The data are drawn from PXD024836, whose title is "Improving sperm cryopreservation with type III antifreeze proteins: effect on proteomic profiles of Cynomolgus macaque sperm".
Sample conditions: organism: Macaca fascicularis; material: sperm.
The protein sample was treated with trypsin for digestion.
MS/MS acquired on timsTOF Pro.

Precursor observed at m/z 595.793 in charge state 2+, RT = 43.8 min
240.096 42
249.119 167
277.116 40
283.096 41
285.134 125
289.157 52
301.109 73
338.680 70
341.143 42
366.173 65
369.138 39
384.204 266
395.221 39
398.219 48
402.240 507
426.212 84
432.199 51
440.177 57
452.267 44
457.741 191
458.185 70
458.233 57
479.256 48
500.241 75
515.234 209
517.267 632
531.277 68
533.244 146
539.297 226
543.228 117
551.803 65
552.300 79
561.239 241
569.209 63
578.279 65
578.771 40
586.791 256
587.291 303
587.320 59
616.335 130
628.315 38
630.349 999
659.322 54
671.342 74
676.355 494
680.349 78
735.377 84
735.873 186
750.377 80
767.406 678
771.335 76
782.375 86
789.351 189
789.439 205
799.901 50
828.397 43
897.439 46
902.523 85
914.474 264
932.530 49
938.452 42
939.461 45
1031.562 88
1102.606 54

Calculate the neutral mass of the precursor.
Taking the proton mass 1.00728 off the m/z and then multiplying by 2 gives 1189.571 Da.

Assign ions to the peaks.
289.157 -> y3, 402.240 -> y4, 517.267 -> y5, 630.349 -> y6, 767.406 -> y7, 384.204 -> y7++, 914.474 -> y8, 457.741 -> y8++, 531.277 -> y9++, 277.116 -> b2, 561.239 -> b4, 789.351 -> b6, 500.241 -> y5-NH3, 750.377 -> y7-NH3, 897.439 -> y8-NH3, 543.228 -> b4-H2O, 771.335 -> b6-H2O, 249.119 -> a2, 533.244 -> a4, 586.791 -> prec-H2O++, 587.291 -> prec-NH3++, 366.173 -> HID internal, 432.199 -> FFH internal, 479.256 -> HIDI internal

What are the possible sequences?
  EFFHIDIGGR - very strong

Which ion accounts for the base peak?
The identity of the m/z 630.349 peak is y6: the last 6 residues (IDIGGR), charge 1+.